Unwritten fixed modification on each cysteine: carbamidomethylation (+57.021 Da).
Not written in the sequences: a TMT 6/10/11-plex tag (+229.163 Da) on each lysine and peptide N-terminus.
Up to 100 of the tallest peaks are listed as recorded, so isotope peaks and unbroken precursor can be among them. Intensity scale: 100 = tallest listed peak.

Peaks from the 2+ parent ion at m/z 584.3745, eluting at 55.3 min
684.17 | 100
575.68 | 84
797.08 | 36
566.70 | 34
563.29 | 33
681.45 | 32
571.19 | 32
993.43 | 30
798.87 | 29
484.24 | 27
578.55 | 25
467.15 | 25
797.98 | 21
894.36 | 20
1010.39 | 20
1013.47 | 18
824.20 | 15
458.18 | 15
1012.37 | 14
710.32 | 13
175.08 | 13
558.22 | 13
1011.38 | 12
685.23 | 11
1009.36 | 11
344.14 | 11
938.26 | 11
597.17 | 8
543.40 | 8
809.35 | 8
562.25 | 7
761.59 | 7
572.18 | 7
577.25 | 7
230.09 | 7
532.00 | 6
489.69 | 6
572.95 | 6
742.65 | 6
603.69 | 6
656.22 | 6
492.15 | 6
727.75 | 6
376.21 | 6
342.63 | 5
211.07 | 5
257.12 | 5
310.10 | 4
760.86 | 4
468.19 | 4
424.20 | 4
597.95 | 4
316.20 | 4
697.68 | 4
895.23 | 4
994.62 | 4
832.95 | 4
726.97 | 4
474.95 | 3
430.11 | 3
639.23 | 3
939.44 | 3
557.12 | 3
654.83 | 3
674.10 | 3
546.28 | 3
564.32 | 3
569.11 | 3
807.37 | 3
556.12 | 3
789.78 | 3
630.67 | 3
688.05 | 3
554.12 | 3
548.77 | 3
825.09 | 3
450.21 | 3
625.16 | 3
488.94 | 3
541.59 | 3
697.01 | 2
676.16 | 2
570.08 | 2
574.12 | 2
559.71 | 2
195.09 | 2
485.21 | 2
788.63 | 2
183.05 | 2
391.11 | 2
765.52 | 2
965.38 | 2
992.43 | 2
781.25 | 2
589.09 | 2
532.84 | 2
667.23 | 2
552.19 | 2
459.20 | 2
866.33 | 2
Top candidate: NNLIPIVR
Conf.: 0.99
PTMs: only the fixed ones | Chemical formula: C50[13C]4H95N14[15N]O13 | Error: +0.5 ppm | Bonds covered: 7 of 7 | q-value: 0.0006 | Source protein: Electroneutral sodium bicarbonate exchanger 1 (Slc4a8, Q8JZR6) | Protein's organism: Mus musculus
Identified fragments:
y1 +R	175.08
y4 +PIV	484.24
y5 +I	597.17
y6 +L	710.32
y7 +N	824.20
b1 +N	344.14
b2 +N	458.18
b3 +L	571.19
b4 +I	684.17
b5 +P	781.25
b6 +I	894.36
b7 +V	993.43
y4-NH3	467.15
y7-NH3	807.37
b3-NH3	554.12
b4-NH3	667.23
a2	430.11
precursor-H2O 2+	575.68
b2 isotope	459.20
y4-NH3 isotope	468.19
y4 isotope	485.21
b3 isotope	572.18
b4 isotope	685.23
y7 isotope	825.09
b6 isotope	895.23
b7 isotope	994.62

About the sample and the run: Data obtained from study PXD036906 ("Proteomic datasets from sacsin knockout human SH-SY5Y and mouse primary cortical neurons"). Taxonomy: Mus musculus. The digestion used trypsin. Note that fragmentation was by CID. Fragments were measured at unit resolution, so match them within 0.5 m/z.